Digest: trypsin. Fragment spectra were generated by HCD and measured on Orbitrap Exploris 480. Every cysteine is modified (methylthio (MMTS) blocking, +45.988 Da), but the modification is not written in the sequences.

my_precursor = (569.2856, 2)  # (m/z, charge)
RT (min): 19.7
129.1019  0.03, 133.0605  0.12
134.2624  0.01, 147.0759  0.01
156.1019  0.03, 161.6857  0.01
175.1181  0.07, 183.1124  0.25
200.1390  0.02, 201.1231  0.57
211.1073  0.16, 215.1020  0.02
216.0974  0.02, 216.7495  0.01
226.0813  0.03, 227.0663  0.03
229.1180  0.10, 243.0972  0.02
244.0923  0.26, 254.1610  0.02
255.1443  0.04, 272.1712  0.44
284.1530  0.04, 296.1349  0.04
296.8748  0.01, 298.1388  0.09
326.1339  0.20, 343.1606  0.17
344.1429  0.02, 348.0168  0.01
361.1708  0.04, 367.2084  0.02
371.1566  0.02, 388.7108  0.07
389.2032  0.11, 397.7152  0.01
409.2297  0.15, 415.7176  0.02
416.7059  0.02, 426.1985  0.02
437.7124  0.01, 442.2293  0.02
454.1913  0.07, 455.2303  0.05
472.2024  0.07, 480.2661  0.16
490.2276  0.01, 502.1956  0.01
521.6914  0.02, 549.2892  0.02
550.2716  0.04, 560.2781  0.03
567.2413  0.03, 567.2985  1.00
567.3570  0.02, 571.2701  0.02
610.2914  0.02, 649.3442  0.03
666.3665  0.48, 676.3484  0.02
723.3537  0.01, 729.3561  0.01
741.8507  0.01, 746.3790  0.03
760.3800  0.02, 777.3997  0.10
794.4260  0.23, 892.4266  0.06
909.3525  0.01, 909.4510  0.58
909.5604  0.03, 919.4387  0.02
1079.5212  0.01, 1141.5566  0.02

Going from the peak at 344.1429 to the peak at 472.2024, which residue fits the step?
The residue mass of glutamine (Q) is 128.0586, which matches the gap of 128.0595.

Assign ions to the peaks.
y1 (175.1181), y2 (272.1712), y3 (409.2297), y4 (480.2661), y5 (567.2985), y5^2 (284.1530), y6 (666.3665), y7 (794.4260), y7^2 (397.7152), y8 (909.4510), y8^2 (455.2303), b2 (229.1180), b3 (344.1429), b4 (472.2024), b5 (571.2701), y2-H2O (254.1610), y2-NH3 (255.1443), y5-H2O (549.2892), y5-NH3 (550.2716), y6-NH3 (649.3442), y7-NH3 (777.3997), y7-H2O^2 (388.7108), y7-NH3^2 (389.2032), y8-NH3 (892.4266), b2-H2O (211.1073), b3-H2O (326.1339), b4-H2O (454.1913), a2 (201.1231), p-H2O^2 (560.2781), internal-VD (215.1020), internal-DQ-CO (216.0974), internal-DQ (244.0923), internal-SAH (296.1349), internal-VDQ (343.1606), internal-VDQV (442.2293)

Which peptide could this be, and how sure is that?
EVDQVSAHPR
Est. probability: 0.99

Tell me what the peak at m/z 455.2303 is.
m/z 455.2303 is labelled y8^2, which refers to the last 8 residues (DQVSAHPR), charge 2+.

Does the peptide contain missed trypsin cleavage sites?
No missed cleavages.

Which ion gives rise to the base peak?
Ion y5 is the peak at m/z 567.2985: the last 5 residues (SAHPR), charge 1+.

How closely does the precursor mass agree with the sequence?
Against the calculated m/z of 569.2860, the error is -0.7 ppm.